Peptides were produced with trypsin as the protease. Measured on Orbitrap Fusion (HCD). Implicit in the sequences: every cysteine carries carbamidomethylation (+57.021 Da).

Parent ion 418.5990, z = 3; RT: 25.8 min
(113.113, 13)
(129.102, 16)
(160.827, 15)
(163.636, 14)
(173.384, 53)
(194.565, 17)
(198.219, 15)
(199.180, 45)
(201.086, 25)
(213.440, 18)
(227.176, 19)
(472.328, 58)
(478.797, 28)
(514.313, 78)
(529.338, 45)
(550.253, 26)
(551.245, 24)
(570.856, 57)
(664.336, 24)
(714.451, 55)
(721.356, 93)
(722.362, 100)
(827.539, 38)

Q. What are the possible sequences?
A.
1. ILAELGKPATLK (very high, 99%)

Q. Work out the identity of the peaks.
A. 529.338 (y5), 714.451 (y7), 827.539 (y8), 478.797 (y9^2), 514.313 (y10^2), 570.856 (y11^2), 227.176 (b2), 129.102 (y1-H2O), 199.180 (a2), 201.086 (AE internal)

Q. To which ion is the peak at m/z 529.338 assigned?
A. Peak m/z 529.338 -> y5: the last 5 residues (PATLK), charge 1+.

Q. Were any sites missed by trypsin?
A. No missed cleavages.

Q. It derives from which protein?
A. dTDP-glucose 4,6-dehydratase (rffG1, A0A0D8FY04), residues 257 to 268.